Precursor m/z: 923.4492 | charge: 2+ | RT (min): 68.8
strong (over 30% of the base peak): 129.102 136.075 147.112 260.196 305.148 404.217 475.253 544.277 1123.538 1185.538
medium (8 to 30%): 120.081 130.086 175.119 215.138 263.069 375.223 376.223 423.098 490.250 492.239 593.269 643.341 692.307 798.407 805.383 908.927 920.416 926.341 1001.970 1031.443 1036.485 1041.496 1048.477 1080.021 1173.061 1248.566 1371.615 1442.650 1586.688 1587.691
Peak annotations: 147.112 [y1 +K], 260.196 [y2 +I], 375.223 [y3 +D], 490.250 [y4 +D], 692.307 [y6 +SD], 805.383 [y7 +L], 920.416 [y8 +D], 1048.477 [y9 +Q], 1185.538 [y10 +H], 593.269 [y10(2+)], 305.148 [b2 +(fo)-IY], 404.217 [b3 +V], 475.253 [b4 +A], 798.407 [b7 +SVH], 1041.496 [b9 +QD], 1586.688 [b14], 129.102 [y1-H2O], 130.086 [y1-NH3], 1031.443 [y9-NH3], 544.277 [b5-H2O], 643.341 [b6-H2O], 376.223 [a3], 136.075 [imm. Y], 1587.691 [b14 M+1]
Best match: (fo)-IYVASVHQDLSDDDIK
Estimated confidence: probable, 90%
PTMs: formylation on the N-terminus
Explained intensity: 74%
Bonds covered: 12 of 15
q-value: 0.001
Source protein: Poly(U)-binding-splicing factor PUF60 (PUF60, Q9UHX1)
Location: 228-243
Organism: Homo sapiens
Neutral mass: 1844.884 Da
Residues the ladder does not order: I1-Y2, S5-V6, S11-D12

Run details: Material from Homo sapiens was analysed. Experimental condition: strain: VCaP; material: prostate cancer cell line. The proteins were cleaved with trypsin. Fragmentation was carried out by HCD, with Q Exactive Plus as the instrument.